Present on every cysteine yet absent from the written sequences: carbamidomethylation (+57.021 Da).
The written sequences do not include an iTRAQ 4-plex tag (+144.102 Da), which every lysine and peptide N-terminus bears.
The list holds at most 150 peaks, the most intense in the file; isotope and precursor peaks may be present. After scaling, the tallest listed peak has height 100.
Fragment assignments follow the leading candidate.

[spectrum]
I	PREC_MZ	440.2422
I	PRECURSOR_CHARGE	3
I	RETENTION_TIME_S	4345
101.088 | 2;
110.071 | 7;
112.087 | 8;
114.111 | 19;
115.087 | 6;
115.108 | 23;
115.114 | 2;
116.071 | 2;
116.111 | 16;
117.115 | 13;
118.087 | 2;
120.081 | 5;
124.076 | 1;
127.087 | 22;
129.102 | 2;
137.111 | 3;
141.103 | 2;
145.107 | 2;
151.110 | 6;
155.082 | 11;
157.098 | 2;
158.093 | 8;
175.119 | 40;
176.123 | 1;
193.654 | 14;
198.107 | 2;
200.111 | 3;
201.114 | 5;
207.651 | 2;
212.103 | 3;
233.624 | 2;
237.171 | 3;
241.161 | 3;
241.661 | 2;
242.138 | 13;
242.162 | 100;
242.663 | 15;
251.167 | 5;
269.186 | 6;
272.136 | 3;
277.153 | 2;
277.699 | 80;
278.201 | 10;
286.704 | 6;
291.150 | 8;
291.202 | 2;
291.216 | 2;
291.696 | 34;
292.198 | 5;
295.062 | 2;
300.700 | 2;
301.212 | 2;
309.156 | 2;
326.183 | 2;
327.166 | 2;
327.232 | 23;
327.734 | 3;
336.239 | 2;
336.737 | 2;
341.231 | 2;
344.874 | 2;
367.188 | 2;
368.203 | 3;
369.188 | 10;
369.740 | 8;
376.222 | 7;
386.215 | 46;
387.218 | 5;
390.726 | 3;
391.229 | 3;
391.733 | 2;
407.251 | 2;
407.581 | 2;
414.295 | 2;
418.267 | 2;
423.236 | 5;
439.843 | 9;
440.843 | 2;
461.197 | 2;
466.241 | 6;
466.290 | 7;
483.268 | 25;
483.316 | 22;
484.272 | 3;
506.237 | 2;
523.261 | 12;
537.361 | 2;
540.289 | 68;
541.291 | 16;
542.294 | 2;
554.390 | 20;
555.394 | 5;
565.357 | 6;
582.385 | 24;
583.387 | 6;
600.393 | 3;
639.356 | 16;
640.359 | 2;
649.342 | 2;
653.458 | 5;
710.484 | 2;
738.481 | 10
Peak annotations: 112.087 is imm R-NH3 | 114.111 is reporter | 115.108 is reporter | 115.114 is reporter | 116.111 is reporter | 117.115 is reporter | 127.087 is internal GP-CO | 129.102 is internal VG-CO | 151.110 is b1++ | 155.082 is internal GP | 157.098 is internal VG | 158.093 is y1-NH3 | 175.119 is y1 | 176.123 is y1 iso1 | 207.651 is b2++ | 212.103 is internal PN | 233.624 is y4-NH3++ | 242.138 is y4++ | 242.162 is b3-H3PO4++ | 242.663 is b3-H3PO4++ iso1 | 272.136 is y2-NH3 | 291.150 is b3++ | 291.696 is b4-H3PO4++ | 292.198 is b4-H3PO4++ iso1 | 301.212 is b1 | 309.156 is internal PPN | 341.231 is b5-H3PO4++ | 368.203 is y3-H2O | 369.188 is y3-NH3 | 369.740 is b6-H3PO4++ | 386.215 is y3 | 387.218 is y3 iso1 | 414.295 is b2 | 418.267 is b7-H3PO4++ | 466.241 is y4-NH3 | 483.268 is y4 | 483.316 is b3-H3PO4 | 484.272 is y4 iso1 | 523.261 is y5-NH3 | 540.289 is y5 | 541.291 is y5 iso1 | 542.294 is y5 iso2 | 582.385 is b4-H3PO4 | 583.387 is b4-H3PO4 iso1 | 639.356 is y6 | 640.359 is y6 iso1 | 738.481 is b6-H3PO4
Candidate peptides:
#1 RLS[+79.9663]VVGPPNR, 99%
Modified residues: phosphorylation on S3; Bonds covered: 8 of 9; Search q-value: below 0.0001; Observed mass: 1317.705 Da

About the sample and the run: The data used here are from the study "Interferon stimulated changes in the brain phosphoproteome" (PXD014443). The material is from Mus musculus. The study asks how type I interferon (IFN-α) changes protein phosphorylation in the brain. Primary mouse microglia and astrocytes were treated with IFN-α for 0, 5, 15 and 30 min, and cerebella of transgenic GIFN39 mice with brain-targeted IFN-α production were compared with wild-type mice. Conditions were multiplexed with isobaric labels, and peptides were split into phospho-enriched and non-phosphorylated populations with HILIC fractionation. Sample conditions: material: primary astrocytes; extract: singly phosphorylated peptides; fraction: 2. Proteolysis: trypsin. Acquisition was done on Q Exactive.